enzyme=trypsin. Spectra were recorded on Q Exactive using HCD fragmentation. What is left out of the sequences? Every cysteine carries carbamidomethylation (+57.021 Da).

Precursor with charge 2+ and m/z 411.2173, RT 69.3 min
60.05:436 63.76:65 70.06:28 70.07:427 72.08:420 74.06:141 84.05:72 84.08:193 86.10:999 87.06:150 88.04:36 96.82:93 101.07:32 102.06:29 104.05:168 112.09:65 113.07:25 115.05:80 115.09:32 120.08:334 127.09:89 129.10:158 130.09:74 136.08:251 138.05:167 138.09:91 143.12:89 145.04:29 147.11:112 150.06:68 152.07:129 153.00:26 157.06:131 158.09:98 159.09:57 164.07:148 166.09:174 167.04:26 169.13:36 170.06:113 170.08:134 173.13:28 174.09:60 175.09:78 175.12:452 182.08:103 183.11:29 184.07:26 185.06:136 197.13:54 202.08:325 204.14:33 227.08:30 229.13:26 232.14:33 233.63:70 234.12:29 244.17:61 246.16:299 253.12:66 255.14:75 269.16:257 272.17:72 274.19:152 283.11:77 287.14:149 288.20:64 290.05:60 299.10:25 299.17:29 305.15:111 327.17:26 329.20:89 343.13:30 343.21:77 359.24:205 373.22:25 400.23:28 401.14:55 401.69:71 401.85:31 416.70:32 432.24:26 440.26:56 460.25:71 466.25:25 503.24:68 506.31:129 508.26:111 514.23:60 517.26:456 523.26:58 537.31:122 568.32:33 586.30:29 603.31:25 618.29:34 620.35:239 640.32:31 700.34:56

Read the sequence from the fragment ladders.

The precursor at m/z 411.2173 with charge 2+ has a neutral mass of 820.420 Da.

y ions read from the C-terminal end; the starting point is water plus a proton (19.018):
y1 175.12: +156.10 = R
y2 246.16: +71.04 = A
y3 359.24: +113.08 = L/I
y4 506.31: +147.07 = F
y5 620.35: +114.04 = N
MH+ - last y ion: 201.08 = a gap consistent with N + S

Combined: {201.08}NFLAR. These steps give only the mass of each gap. L is written for L/I.

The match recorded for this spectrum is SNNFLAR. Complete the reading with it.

SN weighs 201.075, for the gap of 201.08.
The whole peptide comes to 820.419 Da, against 820.420 measured.

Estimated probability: 98%
Fragment matches:
L/I immonium: 86.10
y1: 175.12
a1: 60.05
F immonium: 120.08
b2: 202.08
y2: 246.16
y5: 620.35
y3: 359.24
N immonium: 87.06
b2-NH3: 185.06
y4: 506.31
y1-NH3: 158.09
R-NH3 immonium: 112.09
a2: 174.09
b2-H2O: 184.07
y2-NH3: 229.13
b3-NH3: 299.10